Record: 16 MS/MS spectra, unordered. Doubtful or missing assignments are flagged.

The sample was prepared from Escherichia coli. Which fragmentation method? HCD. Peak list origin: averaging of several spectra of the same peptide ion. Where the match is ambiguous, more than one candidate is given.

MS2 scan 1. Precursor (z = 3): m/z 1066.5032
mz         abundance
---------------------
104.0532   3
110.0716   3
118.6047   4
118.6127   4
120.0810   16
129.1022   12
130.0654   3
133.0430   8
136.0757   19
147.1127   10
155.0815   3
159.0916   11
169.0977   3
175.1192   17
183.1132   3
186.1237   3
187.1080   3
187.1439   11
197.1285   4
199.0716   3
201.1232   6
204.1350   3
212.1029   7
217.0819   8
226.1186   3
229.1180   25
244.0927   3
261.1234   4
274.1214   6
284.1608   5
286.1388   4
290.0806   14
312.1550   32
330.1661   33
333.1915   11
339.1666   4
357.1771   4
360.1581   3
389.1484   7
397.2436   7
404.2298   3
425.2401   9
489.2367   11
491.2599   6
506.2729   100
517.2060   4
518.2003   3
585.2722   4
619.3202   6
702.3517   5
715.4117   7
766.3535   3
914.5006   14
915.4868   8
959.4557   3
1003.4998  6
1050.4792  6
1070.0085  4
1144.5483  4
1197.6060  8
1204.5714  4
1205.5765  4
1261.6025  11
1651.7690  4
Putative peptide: LDTLC[+57.0215]ELN[+0.9840]VMEQVYNLGHSTIM[+15.9949]QSAWK
Chance of being right: 85%
Chemical formula: C138H217N35O46S3
Backbone bonds with an ion: 11 of 26
From protein: Carbonic anhydrase 2 (can, P61517)
What each peak is: 147.1127 = y1, 333.1915 = y2, 404.2298 = y3, 491.2599 = y4, 619.3202 = y5, 766.3535 = y6, 1204.5714 = y10, 1261.6025 = y11, 1070.0085 = y18(2+), 229.1180 = b2, 330.1661 = b3, 129.1022 = y1-H2O, 702.3517 = y6-CH4SO, 1197.6060 = y11-CH4SO, 312.1550 = b3-H2O, 425.2401 = b4-H2O, 585.2722 = b5-H2O, 201.1232 = a2, 339.1666 = internal EQV-H2O, 357.1771 = internal EQV, 360.1581 = internal VME, 389.1484 = internal MEQ, 104.0532 = immonium M, 110.0716 = immonium H, 133.0430 = immonium C(cam), 136.0757 = immonium Y, 159.0916 = immonium W, 1205.5765 = y10 iso1

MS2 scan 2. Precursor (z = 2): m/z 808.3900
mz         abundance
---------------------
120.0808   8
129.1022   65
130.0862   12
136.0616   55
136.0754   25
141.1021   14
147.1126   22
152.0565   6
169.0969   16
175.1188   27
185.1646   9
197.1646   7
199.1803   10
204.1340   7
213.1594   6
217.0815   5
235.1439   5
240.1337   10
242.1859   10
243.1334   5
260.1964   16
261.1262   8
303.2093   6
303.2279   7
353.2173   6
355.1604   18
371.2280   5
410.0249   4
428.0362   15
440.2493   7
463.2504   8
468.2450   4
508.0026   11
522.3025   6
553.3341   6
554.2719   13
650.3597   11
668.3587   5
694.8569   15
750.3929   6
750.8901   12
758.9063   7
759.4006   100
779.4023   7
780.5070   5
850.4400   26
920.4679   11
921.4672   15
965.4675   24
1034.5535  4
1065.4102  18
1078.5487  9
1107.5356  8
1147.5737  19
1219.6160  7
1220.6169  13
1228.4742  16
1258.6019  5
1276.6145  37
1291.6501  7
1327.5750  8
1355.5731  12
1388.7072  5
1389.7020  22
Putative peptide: KLES[+79.9663]LDAEQSFIR
Chance of being right: 99%
Chemical formula: C67H111N18O26P
Backbone bonds with an ion: 9 of 12
From protein: Transcriptional regulatory protein BaeR (baeR, P69228)
What each peak is: 175.1188 = y1, 522.3025 = y4, 650.3597 = y5, 779.4023 = y6, 850.4400 = y7, 965.4675 = y8, 1078.5487 = y9, 242.1859 = b2, 371.2280 = b3, 1147.5737 = y10-H3PO4, 1276.6145 = y11-H3PO4, 1389.7020 = y12-H3PO4, 353.2173 = b3-H2O, 440.2493 = b4-H3PO4, 553.3341 = b5-H3PO4, 668.3587 = b6-H3PO4, 759.4006 = prec-H3PO4(2+), 120.0808 = immonium F

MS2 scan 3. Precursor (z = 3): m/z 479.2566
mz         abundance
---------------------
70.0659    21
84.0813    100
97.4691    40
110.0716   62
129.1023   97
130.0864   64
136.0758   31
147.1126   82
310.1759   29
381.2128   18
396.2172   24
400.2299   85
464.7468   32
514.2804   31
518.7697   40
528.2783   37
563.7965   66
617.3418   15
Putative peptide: KRDPQGHHVAYK
Chance of being right: 90%
Chemical formula: C63H98N22O17
Backbone bonds with an ion: 5 of 11
From protein: Dimethyl sulfoxide reductase DmsA (dmsA, P18775)
What each peak is: 147.1126 = y1, 310.1759 = y2, 381.2128 = y3, 617.3418 = y5, 518.7697 = y9(2+), 400.2299 = b3, 528.2783 = b9(2+), 563.7965 = b10(2+), 129.1023 = y1-H2O, 130.0864 = y1-NH3, 70.0659 = immonium P, 84.0813 = immonium K-NH3, 110.0716 = immonium H, 136.0758 = immonium Y

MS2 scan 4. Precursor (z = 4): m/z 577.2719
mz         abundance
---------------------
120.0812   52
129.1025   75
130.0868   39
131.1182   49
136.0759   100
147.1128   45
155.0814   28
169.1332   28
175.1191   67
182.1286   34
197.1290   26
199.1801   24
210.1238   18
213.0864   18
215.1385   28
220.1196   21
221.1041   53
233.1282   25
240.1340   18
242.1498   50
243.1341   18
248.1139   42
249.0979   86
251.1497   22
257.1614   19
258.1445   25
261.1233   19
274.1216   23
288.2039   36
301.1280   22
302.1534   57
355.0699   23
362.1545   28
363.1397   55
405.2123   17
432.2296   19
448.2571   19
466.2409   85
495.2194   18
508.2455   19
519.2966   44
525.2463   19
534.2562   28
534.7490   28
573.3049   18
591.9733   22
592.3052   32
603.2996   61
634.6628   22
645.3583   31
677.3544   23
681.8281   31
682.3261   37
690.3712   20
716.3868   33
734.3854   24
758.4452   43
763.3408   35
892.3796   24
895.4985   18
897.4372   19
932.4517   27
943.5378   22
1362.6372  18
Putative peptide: LC[+57.0215]EIGAHYPGFETDIHGAYR
Chance of being right: 90%
Chemical formula: C103H148N28O31S
Backbone bonds with an ion: 7 of 19
From protein: Inducible lysine decarboxylase (cadA, P0A9H3)
What each peak is: 175.1191 = y1, 466.2409 = y4, 603.2996 = y5, 302.1534 = y5(2+), 716.3868 = y6, 932.4517 = y8, 1362.6372 = y12, 681.8281 = y12(2+), 274.1216 = b2, 242.1498 = internal IGA, 120.0812 = immonium F, 136.0759 = immonium Y, 682.3261 = y12(2+) iso1

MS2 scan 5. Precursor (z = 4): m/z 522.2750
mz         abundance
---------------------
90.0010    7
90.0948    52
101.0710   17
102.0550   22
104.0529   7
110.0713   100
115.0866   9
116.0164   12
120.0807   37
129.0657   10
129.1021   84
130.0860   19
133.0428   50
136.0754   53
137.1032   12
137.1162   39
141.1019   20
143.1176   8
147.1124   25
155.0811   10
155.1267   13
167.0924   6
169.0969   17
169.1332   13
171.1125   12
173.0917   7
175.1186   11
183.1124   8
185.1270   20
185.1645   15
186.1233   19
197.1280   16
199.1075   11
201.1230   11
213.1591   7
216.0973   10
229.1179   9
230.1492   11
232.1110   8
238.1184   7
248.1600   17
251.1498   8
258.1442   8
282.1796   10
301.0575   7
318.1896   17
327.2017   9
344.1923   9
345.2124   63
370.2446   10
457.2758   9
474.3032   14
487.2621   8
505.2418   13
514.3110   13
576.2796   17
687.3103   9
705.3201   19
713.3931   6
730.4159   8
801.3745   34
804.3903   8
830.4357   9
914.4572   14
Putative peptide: KTNLQAGKLPAC[+57.0215]VEAC[+57.0215]PTK
Chance of being right: 99%
Chemical formula: C88H152N26O28S2
Backbone bonds with an ion: 11 of 18
From protein: Protein NrfC (nrfC, P0AAK7)
What each peak is: 147.1124 = y1, 248.1600 = y2, 345.2124 = y3, 505.2418 = y4, 576.2796 = y5, 705.3201 = y6, 804.3903 = y7, 230.1492 = b2, 344.1923 = b3, 457.2758 = b4, 713.3931 = b7, 129.1021 = y1-H2O, 130.0860 = y1-NH3, 327.2017 = y3-H2O, 687.3103 = y6-H2O, 282.1796 = internal LPA, 370.2446 = internal AGKL, 101.0710 = immonium Q, 102.0550 = immonium E, 133.0428 = immonium C(cam)

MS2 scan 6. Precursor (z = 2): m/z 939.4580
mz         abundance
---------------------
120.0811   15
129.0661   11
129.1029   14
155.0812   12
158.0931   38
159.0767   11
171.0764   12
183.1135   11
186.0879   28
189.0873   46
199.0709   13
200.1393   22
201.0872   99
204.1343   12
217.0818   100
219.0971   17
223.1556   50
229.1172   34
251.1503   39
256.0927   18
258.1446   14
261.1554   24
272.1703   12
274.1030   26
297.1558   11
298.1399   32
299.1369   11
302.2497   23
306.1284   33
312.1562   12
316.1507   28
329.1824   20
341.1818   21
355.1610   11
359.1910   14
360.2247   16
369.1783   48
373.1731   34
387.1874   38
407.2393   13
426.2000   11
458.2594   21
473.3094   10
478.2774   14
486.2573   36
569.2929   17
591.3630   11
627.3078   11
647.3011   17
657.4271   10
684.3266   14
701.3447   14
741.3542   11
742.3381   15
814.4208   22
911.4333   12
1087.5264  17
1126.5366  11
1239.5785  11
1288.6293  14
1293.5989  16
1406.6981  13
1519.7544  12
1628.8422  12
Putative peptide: LDSAVTNLNNTTTNLSEA
Chance of being right: 90%
Chemical formula: C76H128N22O33
Backbone bonds with an ion: 8 of 17
From protein: Flagellin (fliC, P04949)
What each peak is: 219.0971 = y2, 306.1284 = y3, 229.1172 = b2, 316.1507 = b3, 387.1874 = b4, 486.2573 = b5, 701.3447 = b7, 814.4208 = b8, 201.0872 = y2-H2O, 298.1399 = b3-H2O, 369.1783 = b4-H2O, 569.2929 = b6-H2O, 684.3266 = b7-NH3, 911.4333 = b9-NH3, 1126.5366 = b11-NH3, 359.1910 = a4, 458.2594 = a5, 256.0927 = internal DSA-H2O, 258.1446 = internal SAV, 274.1030 = internal DSA, 329.1824 = internal TNL, 373.1731 = internal DSAV

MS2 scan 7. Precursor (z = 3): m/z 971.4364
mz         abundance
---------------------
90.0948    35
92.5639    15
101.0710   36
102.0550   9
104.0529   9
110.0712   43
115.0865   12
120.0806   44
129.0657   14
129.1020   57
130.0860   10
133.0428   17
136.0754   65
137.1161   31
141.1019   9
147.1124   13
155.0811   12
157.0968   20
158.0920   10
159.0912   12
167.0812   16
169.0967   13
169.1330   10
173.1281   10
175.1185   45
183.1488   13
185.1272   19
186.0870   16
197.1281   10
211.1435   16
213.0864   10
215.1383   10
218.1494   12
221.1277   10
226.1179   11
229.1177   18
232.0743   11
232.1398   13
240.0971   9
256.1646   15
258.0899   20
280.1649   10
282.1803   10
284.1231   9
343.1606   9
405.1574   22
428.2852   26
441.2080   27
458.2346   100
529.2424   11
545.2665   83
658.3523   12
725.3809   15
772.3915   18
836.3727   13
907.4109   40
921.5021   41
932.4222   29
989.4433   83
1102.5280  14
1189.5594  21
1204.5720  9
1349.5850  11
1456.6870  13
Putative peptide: KWDMQFAPSICQQC[+57.0215]SIGC[+57.0215]NISPGER
Chance of being right: 99%
Chemical formula: C122H190N36O39S4
Backbone bonds with an ion: 14 of 24
From protein: NADH-quinone oxidoreductase subunit G (nuoG, P33602)
What each peak is: 175.1185 = y1, 458.2346 = y4, 545.2665 = y5, 658.3523 = y6, 772.3915 = y7, 932.4222 = y8, 989.4433 = y9, 1102.5280 = y10, 1189.5594 = y11, 1349.5850 = y12, 158.0920 = b2(2+), 836.3727 = b6, 907.4109 = b7, 1204.5720 = b10, 441.2080 = y4-NH3, 141.1019 = internal AP-CO, 155.0811 = internal PG, 169.0967 = internal AP, 232.0743 = internal CQ, 284.1231 = internal PGE, 529.2424 = internal PSICQ, 101.0710 = immonium Q, 102.0550 = immonium E, 104.0529 = immonium M, 120.0806 = immonium F, 133.0428 = immonium C(cam), 159.0912 = immonium W

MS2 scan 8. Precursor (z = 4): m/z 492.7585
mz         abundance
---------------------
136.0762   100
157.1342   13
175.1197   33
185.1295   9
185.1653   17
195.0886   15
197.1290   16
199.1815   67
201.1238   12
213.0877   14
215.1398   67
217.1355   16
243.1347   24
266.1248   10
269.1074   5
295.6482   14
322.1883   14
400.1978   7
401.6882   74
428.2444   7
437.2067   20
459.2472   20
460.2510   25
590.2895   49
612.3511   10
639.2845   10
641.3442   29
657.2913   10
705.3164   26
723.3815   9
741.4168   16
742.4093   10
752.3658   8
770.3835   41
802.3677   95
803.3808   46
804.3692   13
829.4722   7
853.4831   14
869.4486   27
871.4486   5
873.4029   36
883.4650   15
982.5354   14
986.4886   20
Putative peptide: LEQGRADIVIAPDMHFR
Chance of being right: 99%
Chemical formula: C86H138N26O25S
Backbone bonds with an ion: 11 of 16
From protein: Probable HTH-type transcriptional regulator YhaJ (yhaJ, P67660)
What each peak is: 175.1197 = y1, 322.1883 = y2, 459.2472 = y3, 590.2895 = y4, 295.6482 = y4(2+), 705.3164 = y5, 802.3677 = y6, 401.6882 = y6(2+), 873.4029 = y7, 437.2067 = y7(2+), 986.4886 = y8, 243.1347 = b2, 770.3835 = b7, 883.4650 = b8, 982.5354 = b9, 752.3658 = b7-H2O, 215.1398 = a2, 157.1342 = internal IA-CO, 185.1295 = internal IA, 213.0877 = internal PD, 269.1074 = internal MH, 400.1978 = internal GRAD, 803.3808 = y6 iso1

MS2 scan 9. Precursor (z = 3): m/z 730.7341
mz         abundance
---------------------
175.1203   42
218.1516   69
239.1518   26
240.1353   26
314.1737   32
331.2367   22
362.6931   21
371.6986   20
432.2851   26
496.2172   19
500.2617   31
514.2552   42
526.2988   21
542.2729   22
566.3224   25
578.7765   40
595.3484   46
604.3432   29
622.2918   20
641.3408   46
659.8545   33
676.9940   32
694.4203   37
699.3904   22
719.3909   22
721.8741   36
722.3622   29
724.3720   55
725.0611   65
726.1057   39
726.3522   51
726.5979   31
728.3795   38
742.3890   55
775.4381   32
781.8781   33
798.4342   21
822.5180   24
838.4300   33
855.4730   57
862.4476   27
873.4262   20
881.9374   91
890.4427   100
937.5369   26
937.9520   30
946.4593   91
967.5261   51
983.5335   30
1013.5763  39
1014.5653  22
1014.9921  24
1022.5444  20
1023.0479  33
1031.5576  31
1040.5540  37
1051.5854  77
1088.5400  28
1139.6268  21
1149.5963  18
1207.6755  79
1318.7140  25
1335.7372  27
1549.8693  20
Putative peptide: KQGNNVTLQGVNDKVYTLAK
Chance of being right: 99%
Chemical formula: C95H160N28O31
Backbone bonds with an ion: 17 of 19
From protein: Intermembrane phospholipid transport system binding protein MlaB (mlaB, P64602)
What each peak is: 218.1516 = y2, 331.2367 = y3, 432.2851 = y4, 595.3484 = y5, 694.4203 = y6, 822.5180 = y7, 937.5369 = y8, 1051.5854 = y9, 526.2988 = y9(2+), 1207.6755 = y11, 604.3432 = y11(2+), 1335.7372 = y12, 1549.8693 = y14, 775.4381 = y14(2+), 967.5261 = y18(2+), 1031.5576 = y19(2+), 542.2729 = b5, 641.3408 = b6, 742.3890 = b7, 371.6986 = b7(2+), 855.4730 = b8, 983.5335 = b9, 1040.5540 = b10, 1139.6268 = b11, 798.4342 = b15(2+), 1022.5444 = b19(2+), 1318.7140 = y12-NH3, 659.8545 = y12-NH3(2+), 1023.0479 = y19-NH3(2+), 239.1518 = b2-H2O, 240.1353 = b2-NH3, 724.3720 = b7-H2O, 362.6931 = b7-H2O(2+), 725.0611 = prec-NH3(3+)

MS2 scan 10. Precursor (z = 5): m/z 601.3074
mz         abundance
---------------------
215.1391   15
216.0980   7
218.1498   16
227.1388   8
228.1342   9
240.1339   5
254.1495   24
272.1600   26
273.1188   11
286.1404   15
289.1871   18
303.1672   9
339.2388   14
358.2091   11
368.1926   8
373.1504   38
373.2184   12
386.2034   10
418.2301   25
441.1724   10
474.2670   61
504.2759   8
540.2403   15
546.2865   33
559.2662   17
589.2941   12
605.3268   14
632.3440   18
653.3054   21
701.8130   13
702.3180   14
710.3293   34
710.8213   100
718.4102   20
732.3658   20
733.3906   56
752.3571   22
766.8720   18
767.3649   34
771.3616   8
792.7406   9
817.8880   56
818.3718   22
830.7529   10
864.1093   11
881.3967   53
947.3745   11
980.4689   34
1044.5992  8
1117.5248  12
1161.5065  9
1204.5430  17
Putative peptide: LGDQVDGQRPLAVIHAKDENNWQEAAK
Chance of being right: 90%
Chemical formula: C129H204N40O43
Backbone bonds with an ion: 7 of 26
From protein: Thymidine phosphorylase (deoA, P07650)
What each peak is: 218.1498 = y2, 289.1871 = y3, 418.2301 = y4, 546.2865 = y5, 732.3658 = y6, 830.7529 = y22(3+), 286.1404 = b3, 272.1600 = y3-NH3

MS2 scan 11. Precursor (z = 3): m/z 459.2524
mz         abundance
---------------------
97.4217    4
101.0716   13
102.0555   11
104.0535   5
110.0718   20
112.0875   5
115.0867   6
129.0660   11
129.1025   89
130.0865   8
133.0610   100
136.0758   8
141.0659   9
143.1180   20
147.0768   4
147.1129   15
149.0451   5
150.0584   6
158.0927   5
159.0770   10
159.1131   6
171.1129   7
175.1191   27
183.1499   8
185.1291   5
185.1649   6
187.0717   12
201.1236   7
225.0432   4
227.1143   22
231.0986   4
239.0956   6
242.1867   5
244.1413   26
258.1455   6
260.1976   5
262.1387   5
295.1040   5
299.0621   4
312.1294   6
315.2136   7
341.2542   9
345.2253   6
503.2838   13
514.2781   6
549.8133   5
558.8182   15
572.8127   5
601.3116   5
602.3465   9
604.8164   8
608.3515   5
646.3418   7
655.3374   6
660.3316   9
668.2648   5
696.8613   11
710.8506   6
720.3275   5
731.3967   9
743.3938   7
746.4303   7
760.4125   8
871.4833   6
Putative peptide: KIVTEGDKSSVVN
Chance of being right: 99%
Chemical formula: C58H102N16O22
Backbone bonds with an ion: 6 of 12
From protein: Stationary-phase-induced ribosome-associated protein (sra, P68191)
What each peak is: 133.0610 = y1, 242.1867 = b2, 341.2542 = b3, 743.3938 = b7, 871.4833 = b8, 572.8127 = b11(2+), 514.2781 = b10-H2O(2+), 102.0555 = immonium E

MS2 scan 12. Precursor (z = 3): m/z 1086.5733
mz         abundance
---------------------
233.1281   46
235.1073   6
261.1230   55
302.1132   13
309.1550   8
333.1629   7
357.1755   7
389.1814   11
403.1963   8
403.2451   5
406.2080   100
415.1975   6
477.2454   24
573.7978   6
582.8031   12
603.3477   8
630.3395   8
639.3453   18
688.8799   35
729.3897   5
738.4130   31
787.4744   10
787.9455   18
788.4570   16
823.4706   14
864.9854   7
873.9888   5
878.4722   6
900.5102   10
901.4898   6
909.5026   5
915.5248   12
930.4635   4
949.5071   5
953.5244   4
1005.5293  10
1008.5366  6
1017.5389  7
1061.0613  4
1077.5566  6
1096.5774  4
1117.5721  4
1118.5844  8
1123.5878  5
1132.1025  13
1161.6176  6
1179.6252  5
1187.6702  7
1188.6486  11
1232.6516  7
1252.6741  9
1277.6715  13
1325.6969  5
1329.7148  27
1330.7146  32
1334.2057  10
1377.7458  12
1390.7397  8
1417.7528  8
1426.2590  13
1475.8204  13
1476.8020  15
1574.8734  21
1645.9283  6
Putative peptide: KLEEHGALANTIVVVATASESAALQYLAPYAG
Chance of being right: 99%
Chemical formula: C146H233N37O47
Backbone bonds with an ion: 19 of 31
From protein: ATP synthase subunit alpha (atpA, P0ABB0)
What each peak is: 878.4722 = b8, 949.5071 = b9, 582.8031 = b11(2+), 1277.6715 = b12, 639.3453 = b12(2+), 688.8799 = b13(2+), 1475.8204 = b14, 738.4130 = b14(2+), 1574.8734 = b15, 787.9455 = b15(2+), 1645.9283 = b16, 823.4706 = b16(2+), 873.9888 = b17(2+), 909.5026 = b18(2+), 1017.5389 = b20(2+), 1061.0613 = b21(2+), 1096.5774 = b22(2+), 1132.1025 = b23(2+), 1188.6486 = b24(2+), 1252.6741 = b25(2+), 1334.2057 = b26(2+), 1390.7397 = b27(2+), 1426.2590 = b28(2+), 389.1814 = y4-H2O, 573.7978 = b11-H2O(2+), 630.3395 = b12-H2O(2+), 864.9854 = b17-H2O(2+), 900.5102 = b18-H2O(2+), 1008.5366 = b20-H2O(2+), 1123.5878 = b23-NH3(2+), 1179.6252 = b24-H2O(2+), 1325.6969 = b26-NH3(2+), 1417.7528 = b28-NH3(2+), 233.1281 = internal PY-CO, 235.1073 = internal YA, 261.1230 = internal PY, 403.1963 = internal APYA, 788.4570 = b15(2+) iso1, 1476.8020 = b14 iso1

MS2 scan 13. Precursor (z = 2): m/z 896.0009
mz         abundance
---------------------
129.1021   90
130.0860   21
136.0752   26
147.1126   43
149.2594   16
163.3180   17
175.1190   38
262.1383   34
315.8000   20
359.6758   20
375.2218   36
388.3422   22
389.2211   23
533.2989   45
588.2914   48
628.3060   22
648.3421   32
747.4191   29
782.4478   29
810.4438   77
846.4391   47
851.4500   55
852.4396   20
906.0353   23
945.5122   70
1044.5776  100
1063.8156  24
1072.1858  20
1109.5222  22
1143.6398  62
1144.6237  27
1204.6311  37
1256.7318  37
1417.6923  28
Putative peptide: KMGFALVVVTNQSGIAR
Chance of being right: 90%
Chemical formula: C79H135N23O22S
Backbone bonds with an ion: 6 of 16
From protein: D-glycero-beta-D-manno-heptose-1,7-bisphosphate 7-phosphatase (gmhB, P63228)
What each peak is: 175.1190 = y1, 846.4391 = y8, 945.5122 = y9, 1044.5776 = y10, 1143.6398 = y11, 1256.7318 = y12, 648.3421 = b6, 747.4191 = b7, 389.2211 = internal GFAL

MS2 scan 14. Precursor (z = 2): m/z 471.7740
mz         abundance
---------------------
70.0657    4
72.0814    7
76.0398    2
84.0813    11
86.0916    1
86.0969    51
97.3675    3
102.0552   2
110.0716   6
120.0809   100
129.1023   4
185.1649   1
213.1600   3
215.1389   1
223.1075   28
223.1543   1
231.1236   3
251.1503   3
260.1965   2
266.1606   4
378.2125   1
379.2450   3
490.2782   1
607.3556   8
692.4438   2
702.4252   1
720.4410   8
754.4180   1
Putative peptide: KHLVEIFG
Chance of being right: 99%
Chemical formula: C45H71N11O11
Backbone bonds with an ion: 5 of 7
From protein: NADPH:quinone oxidoreductase MdaB (mdaB, P0AEY5)
What each peak is: 76.0398 = y1, 223.1075 = y2, 266.1606 = b2, 379.2450 = b3, 607.3556 = b5, 720.4410 = b6, 702.4252 = b6-H2O, 692.4438 = a6, 185.1649 = internal LV-CO, 213.1600 = internal LV, 223.1543 = internal HL-CO, 251.1503 = internal HL, 72.0814 = immonium V, 84.0813 = immonium K-NH3, 86.0969 = immonium L/I, 102.0552 = immonium E, 110.0716 = immonium H, 120.0809 = immonium F

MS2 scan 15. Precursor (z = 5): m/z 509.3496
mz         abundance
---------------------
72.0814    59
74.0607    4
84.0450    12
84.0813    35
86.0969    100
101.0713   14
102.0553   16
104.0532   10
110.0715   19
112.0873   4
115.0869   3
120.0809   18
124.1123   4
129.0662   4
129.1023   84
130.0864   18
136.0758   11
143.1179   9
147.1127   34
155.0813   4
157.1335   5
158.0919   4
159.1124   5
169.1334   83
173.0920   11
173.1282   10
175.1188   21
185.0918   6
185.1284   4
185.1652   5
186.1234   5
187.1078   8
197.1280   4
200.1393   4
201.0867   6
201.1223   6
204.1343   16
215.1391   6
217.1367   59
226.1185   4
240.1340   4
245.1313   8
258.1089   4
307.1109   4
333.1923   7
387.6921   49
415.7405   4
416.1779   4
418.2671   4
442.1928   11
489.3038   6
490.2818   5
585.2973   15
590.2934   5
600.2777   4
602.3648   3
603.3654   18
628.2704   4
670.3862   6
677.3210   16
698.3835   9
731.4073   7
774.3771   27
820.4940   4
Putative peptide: KKVLLIILLLLVVLGIAAGVGIWK
Chance of being right: 60%
What each peak is: 147.1127 = y1, 74.0607 = y1(2+), 333.1923 = y2, 602.3648 = y5, 129.1023 = b2(2+), 130.0864 = y1-NH3, 72.0814 = immonium V, 84.0813 = immonium K-NH3, 86.0969 = immonium L/I

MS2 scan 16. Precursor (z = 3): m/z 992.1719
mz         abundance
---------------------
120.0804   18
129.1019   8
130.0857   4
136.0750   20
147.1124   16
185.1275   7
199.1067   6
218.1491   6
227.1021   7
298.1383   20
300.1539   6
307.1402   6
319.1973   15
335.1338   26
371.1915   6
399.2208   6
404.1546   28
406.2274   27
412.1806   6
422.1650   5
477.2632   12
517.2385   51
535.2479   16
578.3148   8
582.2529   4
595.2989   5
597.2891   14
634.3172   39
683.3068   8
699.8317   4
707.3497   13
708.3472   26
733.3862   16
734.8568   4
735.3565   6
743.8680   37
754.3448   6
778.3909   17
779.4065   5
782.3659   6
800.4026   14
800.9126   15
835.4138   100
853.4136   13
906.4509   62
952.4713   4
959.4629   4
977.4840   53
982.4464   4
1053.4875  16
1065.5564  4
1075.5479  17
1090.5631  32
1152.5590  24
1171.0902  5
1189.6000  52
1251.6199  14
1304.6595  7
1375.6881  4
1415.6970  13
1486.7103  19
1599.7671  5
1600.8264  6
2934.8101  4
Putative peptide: LAQEKRPDLM[+15.9949]IDGPLQYDAAVMADVAK
Chance of being right: 60%
What each peak is: 147.1124 = y1, 218.1491 = y2, 634.3172 = y6, 733.3862 = y7, 185.1275 = b2, 1171.0902 = b21(2+), 129.1019 = y1-H2O, 130.0857 = y1-NH3, 136.0750 = immonium Y